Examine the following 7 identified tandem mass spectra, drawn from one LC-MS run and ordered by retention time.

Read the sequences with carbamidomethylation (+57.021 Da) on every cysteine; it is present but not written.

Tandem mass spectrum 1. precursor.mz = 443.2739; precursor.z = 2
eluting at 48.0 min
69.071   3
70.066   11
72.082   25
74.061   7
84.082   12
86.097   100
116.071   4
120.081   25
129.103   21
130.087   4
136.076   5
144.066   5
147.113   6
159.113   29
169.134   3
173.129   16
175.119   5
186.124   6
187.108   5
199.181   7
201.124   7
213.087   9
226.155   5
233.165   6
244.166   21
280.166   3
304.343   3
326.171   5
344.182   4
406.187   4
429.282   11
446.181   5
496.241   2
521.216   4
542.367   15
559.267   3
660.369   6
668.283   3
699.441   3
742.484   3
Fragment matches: 147.113 (y1+ +K), 244.166 (y2+ +P), 429.282 (y4+ +GK), 542.367 (y5+ +L), 742.484 (y7+ +SL), 144.066 (b1+ +(+42.01)-T), 344.182 (b3+ +SL), 129.103 (y1-H2O+), 130.087 (y1-NH3+), 226.155 (y2-H2O+), 213.087 (b2-H2O+), 326.171 (b3-H2O+), 116.071 (a1+), 173.129 (int. SL-CO), 186.124 (int. GK), 201.124 (int. SL), 70.066 (imm P), 74.061 (imm T), 84.082 (imm K-NH3), 86.097 (imm L/I)
Peptide call: (+42.01)-TSLLGKPK
Confidence: near certain, 99%
Could also be: none
Precursor mass error: +0.1 ppm
Intensity explained: 65%
Order not shown by the fragments: S2-L3, G5-K6

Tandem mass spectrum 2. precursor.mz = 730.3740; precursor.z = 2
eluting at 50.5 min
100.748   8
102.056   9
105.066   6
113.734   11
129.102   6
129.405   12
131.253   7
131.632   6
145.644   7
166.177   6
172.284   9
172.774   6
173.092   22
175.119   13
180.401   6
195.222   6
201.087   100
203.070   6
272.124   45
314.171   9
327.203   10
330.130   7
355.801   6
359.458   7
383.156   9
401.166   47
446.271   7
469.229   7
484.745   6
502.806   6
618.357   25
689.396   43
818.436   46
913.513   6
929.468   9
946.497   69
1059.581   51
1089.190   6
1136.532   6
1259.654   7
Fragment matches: 175.119 (y1+ +R), 446.271 (y4+ +TAV), 618.357 (y6+ +AT), 689.396 (y7+ +A), 818.436 (y8+ +E), 946.497 (y9+ +Q), 1059.581 (y10+ +I), 1259.654 (y12+ +AE), 201.087 (b2+ +AE), 272.124 (b3+ +A), 401.166 (b4+ +E), 929.468 (y9-NH3+), 383.156 (b4-H2O+), 173.092 (a2+), 314.171 (int. AEI), 330.130 (int. EAE), 102.056 (imm E)
Peptide call: AEAEIQEAATTAVR
Confidence: near certain, 99%
Could also be: none
Precursor mass error: +1.4 ppm
Intensity explained: 76%
Order not shown by the fragments: A1-E2, A9-T10, T11-V13

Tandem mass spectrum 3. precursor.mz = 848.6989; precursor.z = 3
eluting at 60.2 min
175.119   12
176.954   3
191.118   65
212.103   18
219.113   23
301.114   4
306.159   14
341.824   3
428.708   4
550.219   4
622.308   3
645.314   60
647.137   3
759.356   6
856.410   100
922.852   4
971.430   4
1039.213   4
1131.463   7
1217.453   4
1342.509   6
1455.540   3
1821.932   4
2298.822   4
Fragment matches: 175.119 (y1+ +R), 306.159 (y2+ +M), 645.314 (y5+ +PNQ), 759.356 (y6+ +N), 856.410 (y7+ +P), 428.708 (y7++), 971.430 (y8+ +D), 1131.463 (y9+ +C), 219.113 (b2+ +AF), 191.118 (a2+), 212.103 (int. PN), 301.114 (int. QGD)
Peptide call: AFQGDLTHNWNECDPNPNQMR
Confidence: very likely, 90%
Could also be: none
Precursor mass error: +1.7 ppm
Intensity explained: 88%
Order not shown by the fragments: A1-F2, Q3-E12, P17-Q19

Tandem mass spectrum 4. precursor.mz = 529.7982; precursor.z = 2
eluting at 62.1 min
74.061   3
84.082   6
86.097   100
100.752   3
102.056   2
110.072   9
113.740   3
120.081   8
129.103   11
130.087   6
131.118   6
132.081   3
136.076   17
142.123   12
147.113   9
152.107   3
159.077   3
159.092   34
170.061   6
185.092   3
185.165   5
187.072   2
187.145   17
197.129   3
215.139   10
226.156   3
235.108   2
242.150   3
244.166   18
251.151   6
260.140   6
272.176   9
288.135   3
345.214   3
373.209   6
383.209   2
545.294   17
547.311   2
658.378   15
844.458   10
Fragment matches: 147.113 (y1+ +K), 244.166 (y2+ +P), 345.214 (y3+ +T), 545.294 (y5+ +AE), 658.378 (y6+ +I), 844.458 (y7+ +W), 215.139 (b2+ +LT), 129.103 (y1-H2O+), 130.087 (y1-NH3+), 226.156 (y2-H2O+), 197.129 (b2-H2O+), 383.209 (b3-H2O+), 187.145 (a2+), 260.140 (int. TW-CO), 288.135 (int. TW), 74.061 (imm T), 84.082 (imm K-NH3), 86.097 (imm L/I), 102.056 (imm E), 159.092 (imm W)
Peptide call: LTWIAETPK
Confidence: near certain, 99%
Could also be: none
Precursor mass error: +1.0 ppm
Intensity explained: 71%
Order not shown by the fragments: L1-T2, A5-E6

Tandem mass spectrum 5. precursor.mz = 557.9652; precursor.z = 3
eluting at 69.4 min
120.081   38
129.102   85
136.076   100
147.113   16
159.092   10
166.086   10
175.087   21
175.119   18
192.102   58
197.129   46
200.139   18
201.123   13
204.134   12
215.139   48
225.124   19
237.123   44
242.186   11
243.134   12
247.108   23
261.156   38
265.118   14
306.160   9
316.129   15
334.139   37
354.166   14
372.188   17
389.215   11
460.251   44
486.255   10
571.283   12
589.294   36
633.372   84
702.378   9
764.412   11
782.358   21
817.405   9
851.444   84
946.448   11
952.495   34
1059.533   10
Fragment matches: 147.113 (y1+ +K), 204.134 (y2+ +G), 261.156 (y3+ +G), 389.215 (y4+ +Q), 460.251 (y5+ +A), 589.294 (y6+ +E), 702.378 (y7+ +L), 817.405 (y8+ +D), 946.448 (y9+ +E), 1059.533 (y10+ +L), 243.134 (b2+ +EL), 129.102 (y1-H2O+), 372.188 (y4-NH3+), 571.283 (y6-H2O+), 225.124 (b2-H2O+), 354.166 (b3-H2O+), 952.495 (b8-H2O+), 215.139 (a2+), 486.255 (int. KLED)
Peptide call: ELELKLEDLEAQGGK
Confidence: near certain, 99%
Could also be: none
Precursor mass error: +0.7 ppm
Intensity explained: 40%
Order not shown by the fragments: E1-L2, E3-K5

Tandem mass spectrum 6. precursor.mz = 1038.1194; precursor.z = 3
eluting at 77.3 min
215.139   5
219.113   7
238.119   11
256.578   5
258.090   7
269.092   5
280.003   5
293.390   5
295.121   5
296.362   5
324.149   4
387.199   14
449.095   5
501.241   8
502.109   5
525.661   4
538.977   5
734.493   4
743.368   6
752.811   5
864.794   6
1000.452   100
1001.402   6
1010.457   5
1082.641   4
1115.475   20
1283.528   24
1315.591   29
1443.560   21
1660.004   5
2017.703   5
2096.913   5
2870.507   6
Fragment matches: 387.199 (y3+ +PDR), 501.241 (y4+ +N), 743.368 (y6+ +LE), 1000.452 (y8+ +PC), 1115.475 (y9+ +D), 1315.591 (y11+ +SL), 219.113 (b2+ +FA), 1283.528 (b10+), 1443.560 (b11+ +C), 258.090 (int. CP)
Peptide call: FAYAWRDEEDCPSAVSLDPCLENPDR
Confidence: very likely, 90%
Could also be: none
Precursor mass error: +0.8 ppm
Intensity explained: 66%
Order not shown by the fragments: F1-A2, Y3-D10, P12-V15, S16-L17, P19-C20, L21-E22, P24-R26

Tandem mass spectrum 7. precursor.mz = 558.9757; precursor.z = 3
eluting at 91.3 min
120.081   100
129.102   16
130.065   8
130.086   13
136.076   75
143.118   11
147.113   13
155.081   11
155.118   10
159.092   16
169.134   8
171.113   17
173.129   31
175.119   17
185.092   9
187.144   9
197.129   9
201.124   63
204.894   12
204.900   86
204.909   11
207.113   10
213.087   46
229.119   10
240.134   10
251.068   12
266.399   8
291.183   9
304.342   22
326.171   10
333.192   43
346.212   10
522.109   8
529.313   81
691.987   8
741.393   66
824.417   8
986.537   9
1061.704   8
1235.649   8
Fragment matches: 147.113 (y1+ +K), 333.192 (y2+ +W), 529.313 (y4+ +PV), 741.393 (y6+ +PD), 201.124 (b2+ +VT), 129.102 (y1-H2O+), 130.086 (y1-NH3+), 173.129 (a2+), 143.118 (int. GL-CO), 169.134 (int. PV-CO), 171.113 (int. GL), 185.092 (int. PD-CO), 197.129 (int. PV), 213.087 (int. PD), 326.171 (int. LPD), 136.076 (imm Y), 159.092 (imm W)
Peptide call: VTLSIYSGLPDPVWK
Confidence: very likely, 90%
Could also be: none
Precursor mass error: +1.4 ppm
Intensity explained: 57%
Order not shown by the fragments: V1-T2, L3-L9, P10-D11, P12-V13

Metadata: Protease for the digest: trypsin. Acquisition instrument: Q Exactive.